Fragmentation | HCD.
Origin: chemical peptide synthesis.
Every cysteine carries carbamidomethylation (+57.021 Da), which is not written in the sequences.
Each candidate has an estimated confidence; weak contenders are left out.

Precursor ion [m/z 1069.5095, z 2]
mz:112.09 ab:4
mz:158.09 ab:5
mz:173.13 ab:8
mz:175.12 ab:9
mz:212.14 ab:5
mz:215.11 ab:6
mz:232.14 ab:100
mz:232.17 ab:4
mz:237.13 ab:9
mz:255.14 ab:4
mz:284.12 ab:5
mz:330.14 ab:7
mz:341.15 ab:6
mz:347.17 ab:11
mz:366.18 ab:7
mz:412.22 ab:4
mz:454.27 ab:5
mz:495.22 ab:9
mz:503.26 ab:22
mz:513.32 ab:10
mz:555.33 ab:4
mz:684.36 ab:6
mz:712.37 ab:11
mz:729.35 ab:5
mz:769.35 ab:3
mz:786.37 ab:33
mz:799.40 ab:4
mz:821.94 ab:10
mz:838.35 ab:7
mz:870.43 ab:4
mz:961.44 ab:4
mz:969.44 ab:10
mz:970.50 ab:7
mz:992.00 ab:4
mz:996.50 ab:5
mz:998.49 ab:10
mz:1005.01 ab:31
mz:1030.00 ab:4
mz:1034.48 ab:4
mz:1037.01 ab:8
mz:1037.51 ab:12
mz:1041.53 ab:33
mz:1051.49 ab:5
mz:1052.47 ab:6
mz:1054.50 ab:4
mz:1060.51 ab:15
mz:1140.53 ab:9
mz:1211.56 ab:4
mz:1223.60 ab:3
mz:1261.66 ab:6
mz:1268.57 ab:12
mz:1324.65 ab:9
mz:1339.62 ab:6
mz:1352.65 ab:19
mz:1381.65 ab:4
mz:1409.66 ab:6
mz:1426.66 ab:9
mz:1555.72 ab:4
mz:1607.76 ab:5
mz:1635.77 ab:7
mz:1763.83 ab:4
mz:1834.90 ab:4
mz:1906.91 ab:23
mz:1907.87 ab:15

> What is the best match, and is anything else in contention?
SLPREESAGAAPGEGPEGVDGR
Reliability: 0.99
Close rivals: none found

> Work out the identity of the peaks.
112.09 R-NH3 immonium, 158.09 y1-NH3, 173.13 a2, 175.12 y1, 215.11 y2-NH3, 232.14 y2, 284.12 int PGE, 330.14 y3-NH3, 341.15 int PGEG, 347.17 y3, 454.27 b4, 503.26 y5, 684.36 a6, 712.37 b6, 729.35 y7, 769.35 y8-NH3, 786.37 y8, 799.40 b7, 870.43 b8, 969.44 y20^2, 970.50 a10, 998.49 b10, 1051.49 y11-H2O, 1052.47 y11-NH3, 1060.51 p-H2O^2, 1140.53 y12, 1211.56 y13, 1223.60 b13, 1268.57 y14, 1324.65 a14, 1339.62 y15, 1352.65 b14, 1409.66 b15, 1426.66 y16, 1555.72 y17, 1635.77 b17, 1906.91 b20

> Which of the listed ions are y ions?
y1, y2, y3, y5, y7, y8, y12, y13, y14, y15, y16, y17 and y20.